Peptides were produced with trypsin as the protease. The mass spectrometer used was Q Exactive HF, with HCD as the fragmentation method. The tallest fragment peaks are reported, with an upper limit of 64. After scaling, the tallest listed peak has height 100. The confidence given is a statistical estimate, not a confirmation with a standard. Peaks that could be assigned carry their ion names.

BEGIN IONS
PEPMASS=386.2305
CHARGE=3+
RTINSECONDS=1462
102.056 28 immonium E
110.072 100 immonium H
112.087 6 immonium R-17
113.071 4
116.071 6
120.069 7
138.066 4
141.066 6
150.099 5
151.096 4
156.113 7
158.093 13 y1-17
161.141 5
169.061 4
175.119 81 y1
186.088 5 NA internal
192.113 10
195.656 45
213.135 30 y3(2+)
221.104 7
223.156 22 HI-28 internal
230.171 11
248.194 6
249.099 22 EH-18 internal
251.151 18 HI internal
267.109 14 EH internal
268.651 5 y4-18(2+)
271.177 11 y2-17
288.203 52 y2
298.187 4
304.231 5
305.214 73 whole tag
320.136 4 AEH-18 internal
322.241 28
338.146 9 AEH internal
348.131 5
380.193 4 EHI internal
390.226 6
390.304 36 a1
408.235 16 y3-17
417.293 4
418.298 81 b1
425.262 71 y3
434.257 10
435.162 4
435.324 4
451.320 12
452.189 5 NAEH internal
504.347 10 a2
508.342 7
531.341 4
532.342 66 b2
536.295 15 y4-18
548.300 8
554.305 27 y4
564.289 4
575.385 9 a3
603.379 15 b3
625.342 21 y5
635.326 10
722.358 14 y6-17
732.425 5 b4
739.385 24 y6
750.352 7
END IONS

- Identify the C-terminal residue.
  R, arginine.

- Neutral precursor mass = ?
  In daltons, 1155.670, from (m/z − 1.00728) × 3.

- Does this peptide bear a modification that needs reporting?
  Affirmative: a TMTpro tag on the N-terminus.

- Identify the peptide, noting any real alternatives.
  - [+304.2071]-INAEHIR	confident

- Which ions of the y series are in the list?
  y1, y2, y3, y4, y5 and y6.

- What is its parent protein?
  Acetyl-CoA carboxylase 1 (ACC1, Q38970), residues 83 to 89 (other genes whose proteins hold it: 8).

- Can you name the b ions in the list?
  b1, b2, b3 and b4.